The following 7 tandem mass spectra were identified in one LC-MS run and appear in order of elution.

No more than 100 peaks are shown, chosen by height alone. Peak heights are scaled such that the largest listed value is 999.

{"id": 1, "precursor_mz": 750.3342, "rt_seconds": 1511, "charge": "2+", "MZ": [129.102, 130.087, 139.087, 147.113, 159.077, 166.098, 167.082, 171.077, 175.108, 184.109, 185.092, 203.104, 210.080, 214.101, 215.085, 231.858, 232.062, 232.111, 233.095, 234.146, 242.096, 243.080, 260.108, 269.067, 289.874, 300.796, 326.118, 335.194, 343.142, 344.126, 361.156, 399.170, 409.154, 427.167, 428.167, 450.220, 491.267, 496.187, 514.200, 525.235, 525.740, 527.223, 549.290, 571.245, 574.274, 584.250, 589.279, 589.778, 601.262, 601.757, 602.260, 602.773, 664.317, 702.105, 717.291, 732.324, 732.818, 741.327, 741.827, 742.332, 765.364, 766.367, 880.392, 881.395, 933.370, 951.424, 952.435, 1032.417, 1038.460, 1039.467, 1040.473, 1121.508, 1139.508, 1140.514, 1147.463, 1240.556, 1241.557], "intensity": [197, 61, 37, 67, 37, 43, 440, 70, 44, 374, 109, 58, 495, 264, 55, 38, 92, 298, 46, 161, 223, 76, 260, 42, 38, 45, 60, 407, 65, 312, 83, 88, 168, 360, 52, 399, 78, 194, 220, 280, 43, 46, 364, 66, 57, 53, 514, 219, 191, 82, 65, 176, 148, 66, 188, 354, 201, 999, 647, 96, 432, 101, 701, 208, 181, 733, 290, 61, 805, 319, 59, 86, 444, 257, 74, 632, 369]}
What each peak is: 741.327 = precursor-H2O(2+) | 1038.460 = y10 | 951.424 = y9 | 880.392 = y8 | 741.827 = precursor-H2O(2+) 13C | 1240.556 = y12 | 1139.508 = y11 | 765.364 = y7 | 335.194 = y3 | 450.220 = y4 | 1241.557 = y12 13C | 549.290 = y5 | 1039.467 = y10 13C | 344.126 = b3-NH3 | 232.111 = a2 | 952.435 = y9 13C | 260.108 = b2 | 1140.514 = y11 13C | 242.096 = b2-H2O | 881.395 = y8 13C | 129.102 = y1-H2O | 717.291 = b7-H2O | 933.370 = b9-H2O | 234.146 = y2 | 664.317 = y6 | 185.092 = int TT-H2O | 766.367 = y7 13C | 742.332 = precursor-H2O(2+) 13C2 | 1121.508 = y11-H2O | 361.156 = b3 | 243.080 = b2-NH3 | 1147.463 = b11-H2O | 147.113 = y1 | 343.142 = b3-H2O | 130.087 = y1-NH3 | 1040.473 = y10 13C2 | 203.104 = int TT | 215.085 = int MT-H2O | 233.095 = int MT | 175.108 = int TT-CO | 159.077 = int SA
Peptide: QMTTSADTDVDTSK
Match confidence: secure
Calculated monoisotopic mass: 1498.6457 Da
Share of listed intensity explained: 66%
Cleavages seen: 12 of 13
Observed mass: 1498.654 Da
Stretches of unproven order: Q1-M2

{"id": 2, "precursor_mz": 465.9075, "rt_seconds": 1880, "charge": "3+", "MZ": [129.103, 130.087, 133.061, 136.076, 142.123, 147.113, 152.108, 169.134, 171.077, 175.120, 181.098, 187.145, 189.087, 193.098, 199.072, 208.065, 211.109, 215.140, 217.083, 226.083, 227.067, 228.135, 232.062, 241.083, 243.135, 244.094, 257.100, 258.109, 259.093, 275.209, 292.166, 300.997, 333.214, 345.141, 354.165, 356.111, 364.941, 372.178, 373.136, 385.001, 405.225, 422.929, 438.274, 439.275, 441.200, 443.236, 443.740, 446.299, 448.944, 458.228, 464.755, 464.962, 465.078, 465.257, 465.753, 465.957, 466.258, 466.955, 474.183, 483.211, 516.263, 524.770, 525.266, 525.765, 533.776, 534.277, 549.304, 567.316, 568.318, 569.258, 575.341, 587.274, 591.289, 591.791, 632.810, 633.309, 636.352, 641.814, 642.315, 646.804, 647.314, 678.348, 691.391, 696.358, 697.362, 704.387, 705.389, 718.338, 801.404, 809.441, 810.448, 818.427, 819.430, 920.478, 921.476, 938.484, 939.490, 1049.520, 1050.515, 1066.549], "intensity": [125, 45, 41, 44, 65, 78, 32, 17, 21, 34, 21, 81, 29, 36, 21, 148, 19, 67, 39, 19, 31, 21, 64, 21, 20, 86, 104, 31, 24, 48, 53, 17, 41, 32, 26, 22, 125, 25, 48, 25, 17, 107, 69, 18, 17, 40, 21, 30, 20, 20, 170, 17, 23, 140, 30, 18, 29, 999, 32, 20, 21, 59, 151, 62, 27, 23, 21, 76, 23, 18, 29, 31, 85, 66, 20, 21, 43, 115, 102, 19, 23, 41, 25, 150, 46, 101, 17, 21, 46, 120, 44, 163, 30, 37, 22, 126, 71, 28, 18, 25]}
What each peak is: 525.266 = y8-NH3(2+) | 696.358 = y5 | 938.484 = y7 | 129.103 = y1-H2O | 809.441 = y6 | 641.814 = y10(2+) | 642.315 = y10(2+) 13C | 244.094 = int DQ | 591.289 = y9(2+) | 187.145 = a2 | 147.113 = y1 | 567.316 = y4 | 939.490 = y7 13C | 438.274 = y3 | 215.140 = b2 | 591.791 = y9(2+) 13C | 525.765 = y8-NH3(2+) 13C | 524.770 = y8-H2O(2+) | 292.166 = int YK | 373.136 = int DQE | 275.209 = y2 | 697.362 = y5 13C | 130.087 = y1-NH3 | 136.076 = immonium Y | 810.448 = y6 13C | 678.348 = y5-H2O | 217.083 = int TD | 920.478 = y7-H2O | 474.183 = int TDQE | 345.141 = int TDQ | 258.109 = int QE | 587.274 = b5 | 189.087 = int TD-CO | 1049.520 = y8-NH3 | 533.776 = y8(2+) | 354.165 = int ELE-H2O | 372.178 = int ELE | 1066.549 = y8 | 259.093 = int EE | 534.277 = y8(2+) 13C | 568.318 = y4 13C | 921.476 = y7-H2O 13C | 199.072 = int TD-H2O | 633.309 = y10-NH3(2+) | 241.083 = int EE-H2O | 549.304 = y4-H2O | 243.135 = int EL | 458.228 = b4 | 632.810 = y10-H2O(2+) | 569.258 = b5-H2O | 1050.515 = y8-NH3 13C | 439.275 = y3 13C | 405.225 = y6(2+) | 441.200 = b4-NH3
Peptide: LTDQELEEYKK
Match confidence: secure
Calculated monoisotopic mass: 1394.6929 Da
Share of listed intensity explained: 47%
Cleavages seen: 10 of 10
Observed mass: 1394.701 Da
Stretches of unproven order: none

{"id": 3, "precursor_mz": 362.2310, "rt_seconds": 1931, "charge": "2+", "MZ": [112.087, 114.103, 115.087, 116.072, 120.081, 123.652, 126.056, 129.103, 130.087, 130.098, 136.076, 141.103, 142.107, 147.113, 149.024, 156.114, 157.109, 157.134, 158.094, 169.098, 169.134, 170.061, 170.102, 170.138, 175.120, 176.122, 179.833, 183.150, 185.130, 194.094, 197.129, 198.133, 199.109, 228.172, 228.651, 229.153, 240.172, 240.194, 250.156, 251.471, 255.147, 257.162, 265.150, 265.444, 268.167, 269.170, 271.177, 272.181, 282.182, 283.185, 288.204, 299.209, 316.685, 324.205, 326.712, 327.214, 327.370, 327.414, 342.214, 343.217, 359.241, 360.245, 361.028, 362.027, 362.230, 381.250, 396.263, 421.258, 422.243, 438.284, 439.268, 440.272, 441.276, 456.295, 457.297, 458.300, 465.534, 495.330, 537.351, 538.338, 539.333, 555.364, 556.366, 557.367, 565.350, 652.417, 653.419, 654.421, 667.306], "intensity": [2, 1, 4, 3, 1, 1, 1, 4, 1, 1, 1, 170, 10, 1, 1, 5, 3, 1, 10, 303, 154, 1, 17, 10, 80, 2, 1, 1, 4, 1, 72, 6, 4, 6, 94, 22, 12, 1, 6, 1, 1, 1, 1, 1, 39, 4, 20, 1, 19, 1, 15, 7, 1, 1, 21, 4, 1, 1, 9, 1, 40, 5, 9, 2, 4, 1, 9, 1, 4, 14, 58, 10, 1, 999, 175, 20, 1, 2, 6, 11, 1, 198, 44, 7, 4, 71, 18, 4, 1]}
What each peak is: 456.295 = y4 | 169.098 = b2 | 555.364 = y5 | 457.297 = y4 13C | 141.103 = a2 | 169.134 = int PV-CO | 228.651 = y4(2+) | 175.120 = y1 | 197.129 = int PV | 652.417 = y6 | 439.268 = y4-NH3 | 556.366 = y5 13C | 359.241 = y3 | 268.167 = b3 | 229.153 = y4(2+) 13C | 326.712 = y6(2+) | 458.300 = y4 13C2 | 271.177 = y2-NH3 | 282.182 = int PAL | 653.419 = y6 13C | 170.102 = b2 13C | 288.204 = y2 | 438.284 = y4-H2O | 240.172 = a3 | 538.338 = y5-NH3 | 440.272 = y4-NH3 13C | 142.107 = a2 13C | 158.094 = y1-NH3 | 170.138 = int PV-CO 13C | 342.214 = y3-NH3 | 557.367 = y5 13C2 | 198.133 = int PV 13C | 250.156 = b3-H2O | 360.245 = y3 13C | 269.170 = b3 13C | 327.214 = y6(2+) 13C | 185.130 = int AL | 362.230 = precursor(2+) | 654.421 = y6 13C2 | 157.109 = y1-H2O | 176.122 = y1 13C | 112.087 = immonium R-NH3 | 157.134 = int AL-CO | 441.276 = y4-NH3 13C2 | 283.185 = int PAL 13C | 272.181 = y2-NH3 13C | 381.250 = int VPAL | 343.217 = y3-NH3 13C
Peptide: APVPALR
Match confidence: secure
Calculated monoisotopic mass: 722.4439 Da
Share of listed intensity explained: 97%
Cleavages seen: 6 of 6
Observed mass: 722.447 Da
Stretches of unproven order: none

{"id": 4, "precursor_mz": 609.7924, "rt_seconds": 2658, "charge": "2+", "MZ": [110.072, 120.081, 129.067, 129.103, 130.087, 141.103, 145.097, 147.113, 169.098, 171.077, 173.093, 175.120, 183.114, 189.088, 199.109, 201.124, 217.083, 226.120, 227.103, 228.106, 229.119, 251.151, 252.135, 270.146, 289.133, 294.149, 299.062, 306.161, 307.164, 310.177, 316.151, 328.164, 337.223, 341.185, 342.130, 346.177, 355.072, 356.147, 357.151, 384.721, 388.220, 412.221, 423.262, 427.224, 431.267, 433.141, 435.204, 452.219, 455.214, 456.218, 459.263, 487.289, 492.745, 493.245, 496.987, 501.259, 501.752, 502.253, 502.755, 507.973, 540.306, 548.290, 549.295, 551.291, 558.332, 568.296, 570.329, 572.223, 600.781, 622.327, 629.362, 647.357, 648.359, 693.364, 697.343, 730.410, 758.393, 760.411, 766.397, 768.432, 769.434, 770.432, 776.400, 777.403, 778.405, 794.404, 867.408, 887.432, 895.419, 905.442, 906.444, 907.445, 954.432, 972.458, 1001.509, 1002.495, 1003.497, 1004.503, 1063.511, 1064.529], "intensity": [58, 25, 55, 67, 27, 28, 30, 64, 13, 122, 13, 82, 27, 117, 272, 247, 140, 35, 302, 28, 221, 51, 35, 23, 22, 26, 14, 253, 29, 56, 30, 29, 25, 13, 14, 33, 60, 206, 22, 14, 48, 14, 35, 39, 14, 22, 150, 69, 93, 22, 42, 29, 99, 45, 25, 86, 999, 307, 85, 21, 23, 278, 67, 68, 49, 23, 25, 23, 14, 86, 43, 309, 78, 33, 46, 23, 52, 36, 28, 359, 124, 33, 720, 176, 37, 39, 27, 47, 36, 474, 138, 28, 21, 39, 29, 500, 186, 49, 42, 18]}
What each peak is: 501.752 = y8(2+) | 776.400 = y6 | 1002.495 = y8 | 905.442 = y7 | 647.357 = y5 | 502.253 = y8(2+) 13C | 227.103 = int PQ[Deamidated] | 548.290 = y4 | 199.109 = int PQ[Deamidated]-CO | 306.161 = y2 | 201.124 = int EV-CO | 229.119 = int EV | 356.147 = int PQ[Deamidated]E | 1003.497 = y8 13C | 777.403 = y6 13C | 435.204 = y3 | 217.083 = b2 | 906.444 = y7 13C | 189.088 = a2 | 492.745 = y8-H2O(2+) | 455.214 = int PQ[Deamidated]EV | 502.755 = y8(2+) 13C2 | 175.120 = y1 | 648.359 = y5 13C | 549.295 = y4 13C | 758.393 = y6-H2O | 1004.503 = y8 13C2 | 887.432 = y7-H2O | 697.343 = int PQ[Deamidated]EVLE | 493.245 = y8-H2O(2+) 13C | 778.405 = y6 13C2 | 307.164 = y2 13C | 228.106 = int PQ[Deamidated] 13C | 907.445 = y7 13C2 | 572.223 = b5 | 568.296 = int PQ[Deamidated]EVL | 289.133 = y2-NH3 | 357.151 = int PQ[Deamidated]E 13C | 456.218 = int PQ[Deamidated]EV 13C | 600.781 = precursor-H2O(2+) | 342.130 = int DPQ[Deamidated]
Peptide: TDPQ[Deamidated]EVLEMR
Match confidence: secure
Calculated monoisotopic mass: 1217.5598 Da
Share of listed intensity explained: 73%
Cleavages seen: 8 of 9
Observed mass: 1217.570 Da
Stretches of unproven order: T1-D2

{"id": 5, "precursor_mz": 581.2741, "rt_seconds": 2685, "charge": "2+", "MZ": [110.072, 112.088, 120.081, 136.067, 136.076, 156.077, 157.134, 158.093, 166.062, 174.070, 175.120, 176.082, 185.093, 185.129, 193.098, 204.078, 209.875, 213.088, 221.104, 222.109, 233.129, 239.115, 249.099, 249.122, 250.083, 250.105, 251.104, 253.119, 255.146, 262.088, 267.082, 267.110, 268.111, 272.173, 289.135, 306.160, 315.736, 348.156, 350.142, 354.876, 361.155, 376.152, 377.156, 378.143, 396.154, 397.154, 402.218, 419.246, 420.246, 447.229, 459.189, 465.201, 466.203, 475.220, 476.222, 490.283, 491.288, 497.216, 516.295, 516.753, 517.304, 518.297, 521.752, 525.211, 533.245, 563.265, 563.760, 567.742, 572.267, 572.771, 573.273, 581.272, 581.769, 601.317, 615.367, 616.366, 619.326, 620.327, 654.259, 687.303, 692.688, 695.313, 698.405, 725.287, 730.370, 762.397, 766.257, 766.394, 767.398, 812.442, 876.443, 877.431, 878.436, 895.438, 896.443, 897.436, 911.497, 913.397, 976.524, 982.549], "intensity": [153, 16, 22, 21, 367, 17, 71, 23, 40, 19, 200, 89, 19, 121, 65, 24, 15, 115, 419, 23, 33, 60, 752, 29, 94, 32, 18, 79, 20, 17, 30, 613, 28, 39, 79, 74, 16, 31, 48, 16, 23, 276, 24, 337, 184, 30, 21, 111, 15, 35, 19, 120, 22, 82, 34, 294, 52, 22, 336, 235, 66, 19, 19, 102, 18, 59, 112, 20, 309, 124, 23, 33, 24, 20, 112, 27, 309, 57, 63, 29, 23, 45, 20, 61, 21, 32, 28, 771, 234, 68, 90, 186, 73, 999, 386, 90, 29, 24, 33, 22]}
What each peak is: 895.438 = y7 | 766.394 = y6 | 249.099 = b2-H2O | 267.110 = b2 | 896.443 = y7 13C | 378.143 = b3-H2O | 619.326 = y5 | 572.267 = precursor-H2O(2+) | 490.283 = y4 | 516.753 = y8(2+) | 767.398 = y6 13C | 175.120 = y1 | 877.431 = y7-H2O | 396.154 = b3 | 110.072 = immonium H | 572.771 = precursor-H2O(2+) 13C | 185.129 = int AL | 419.246 = y3 | 525.211 = b4-H2O | 289.135 = y2-NH3 | 306.160 = y2 | 878.436 = y7-H2O 13C | 157.134 = int AL-CO | 654.259 = b5-H2O | 725.287 = b6-H2O | 239.115 = a2 | 620.327 = y5 13C | 491.288 = y4 13C | 581.272 = precursor(2+) | 250.105 = b2-H2O 13C | 348.156 = int FEA | 397.154 = b3 13C | 268.111 = b2 13C | 581.769 = precursor(2+) 13C | 158.093 = y1-NH3 | 573.273 = precursor-H2O(2+) 13C2 | 120.081 = immonium F | 402.218 = y3-NH3 | 601.317 = y5-H2O | 112.088 = immonium R-NH3 | 420.246 = y3 13C
Peptide: EHEFEALMR
Match confidence: secure
Calculated monoisotopic mass: 1160.5284 Da
Share of listed intensity explained: 67%
Cleavages seen: 8 of 8
Observed mass: 1160.534 Da
Stretches of unproven order: none

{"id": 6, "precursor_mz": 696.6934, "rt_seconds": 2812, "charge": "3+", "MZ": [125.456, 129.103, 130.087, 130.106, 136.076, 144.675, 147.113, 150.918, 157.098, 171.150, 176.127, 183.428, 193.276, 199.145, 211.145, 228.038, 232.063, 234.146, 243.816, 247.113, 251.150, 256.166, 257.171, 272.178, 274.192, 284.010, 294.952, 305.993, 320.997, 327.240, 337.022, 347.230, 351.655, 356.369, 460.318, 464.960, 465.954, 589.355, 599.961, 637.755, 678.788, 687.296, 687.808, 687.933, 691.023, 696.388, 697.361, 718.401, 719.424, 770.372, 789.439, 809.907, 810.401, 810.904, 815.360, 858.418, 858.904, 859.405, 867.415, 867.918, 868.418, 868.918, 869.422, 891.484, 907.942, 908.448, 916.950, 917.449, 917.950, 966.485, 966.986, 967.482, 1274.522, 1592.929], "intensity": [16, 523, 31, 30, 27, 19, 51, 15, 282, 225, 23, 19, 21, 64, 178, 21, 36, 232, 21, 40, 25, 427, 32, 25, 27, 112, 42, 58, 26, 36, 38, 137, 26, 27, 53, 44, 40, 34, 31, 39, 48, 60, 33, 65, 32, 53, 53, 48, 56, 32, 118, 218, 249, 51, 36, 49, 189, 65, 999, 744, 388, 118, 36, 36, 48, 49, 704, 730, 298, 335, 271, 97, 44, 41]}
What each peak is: 867.415 = y15(2+) | 867.918 = y15(2+) 13C | 917.449 = y16(2+) 13C | 916.950 = y16(2+) | 129.103 = a2 | 256.166 = b3 | 868.418 = y15(2+) 13C2 | 966.485 = y17(2+) | 917.950 = y16(2+) 13C2 | 157.098 = b2 | 966.986 = y17(2+) 13C | 234.146 = y2 | 171.150 = int VV-CO | 809.907 = y14(2+) | 858.904 = y15-NH3(2+) | 347.230 = y3 | 868.918 = y15(2+) 13C3 | 789.439 = y7 | 967.482 = y17(2+) 13C2 | 859.405 = y15-NH3(2+) 13C | 199.145 = int VV | 460.318 = y4 | 147.113 = y1 | 858.418 = y15-H2O(2+) | 908.448 = y16-H2O(2+) 13C | 718.401 = y6 | 907.942 = y16-H2O(2+) | 589.355 = y5 | 257.171 = b3 13C | 130.087 = y1-NH3 | 130.106 = a2 13C
Peptide: GVVVN[Deamidated]GREEEQTAEEILSK
Match confidence: probable
Alternatives: GVVVNGREEEQ[Deamidated]TAEEILSK (outside chance)
The site of the modification is ambiguous.
Calculated monoisotopic mass: 2087.0382 Da
Share of listed intensity explained: 80%
Cleavages seen: 11 of 18
Observed mass: 2087.058 Da
Stretches of unproven order: G1-V2, G6-T12

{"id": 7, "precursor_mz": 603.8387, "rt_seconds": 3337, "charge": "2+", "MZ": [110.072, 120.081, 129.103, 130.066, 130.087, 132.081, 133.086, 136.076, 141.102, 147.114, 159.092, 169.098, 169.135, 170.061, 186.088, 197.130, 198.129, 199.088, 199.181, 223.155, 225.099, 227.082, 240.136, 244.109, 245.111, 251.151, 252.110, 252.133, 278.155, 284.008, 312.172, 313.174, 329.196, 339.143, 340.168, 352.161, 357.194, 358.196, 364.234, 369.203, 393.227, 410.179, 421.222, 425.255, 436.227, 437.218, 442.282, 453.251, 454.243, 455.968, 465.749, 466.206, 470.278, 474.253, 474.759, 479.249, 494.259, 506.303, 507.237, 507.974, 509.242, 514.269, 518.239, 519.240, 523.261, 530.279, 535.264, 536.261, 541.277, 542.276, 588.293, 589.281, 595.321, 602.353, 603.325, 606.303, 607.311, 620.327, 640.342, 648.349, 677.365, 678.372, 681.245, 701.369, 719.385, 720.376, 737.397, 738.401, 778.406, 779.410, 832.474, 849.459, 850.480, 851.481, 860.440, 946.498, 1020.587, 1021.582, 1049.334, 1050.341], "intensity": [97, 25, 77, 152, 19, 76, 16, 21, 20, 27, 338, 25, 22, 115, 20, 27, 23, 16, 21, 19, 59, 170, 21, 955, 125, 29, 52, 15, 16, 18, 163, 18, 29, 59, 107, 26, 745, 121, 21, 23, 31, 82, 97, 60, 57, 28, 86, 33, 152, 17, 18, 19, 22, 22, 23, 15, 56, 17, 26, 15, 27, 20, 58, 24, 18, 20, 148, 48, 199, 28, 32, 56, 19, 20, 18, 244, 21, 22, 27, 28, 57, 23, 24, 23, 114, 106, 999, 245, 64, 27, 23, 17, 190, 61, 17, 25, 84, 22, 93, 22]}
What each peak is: 737.397 = y7 | 244.109 = b2 | 357.194 = b3 | 159.092 = immonium W | 738.401 = y7 13C | 606.303 = int PVSHNA | 541.277 = y5 | 850.480 = y8 | 454.243 = y4 | 535.264 = int PVSHN | 245.111 = b2 13C | 358.196 = b3 13C | 719.385 = y7-H2O | 720.376 = y7-NH3 | 421.222 = int PVSH | 110.072 = immonium H | 442.282 = a4 | 1020.587 = y10 | 410.179 = int SHNA | 851.481 = y8 13C | 225.099 = int SH | 339.143 = int SHN | 494.259 = b9-NH3(2+) | 252.110 = int HN | 329.196 = a3 | 542.276 = y5 13C | 437.218 = y4-NH3 | 640.342 = y6 | 197.130 = int PV | 369.203 = y7(2+) | 832.474 = y8-H2O | 470.278 = b4 | 1021.582 = y10 13C | 169.135 = int PV-CO | 607.311 = int PVSHNA 13C | 186.088 = int NA | 595.321 = precursor-NH3(2+) | 523.261 = y5-H2O
Peptide: WGLLPVSHNAL
Match confidence: secure
Calculated monoisotopic mass: 1205.6557 Da
Share of listed intensity explained: 71%
Cleavages seen: 7 of 10
Observed mass: 1205.663 Da
Stretches of unproven order: H8-L11

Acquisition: The sample material stems from Homo sapiens. Fragmentation type: HCD.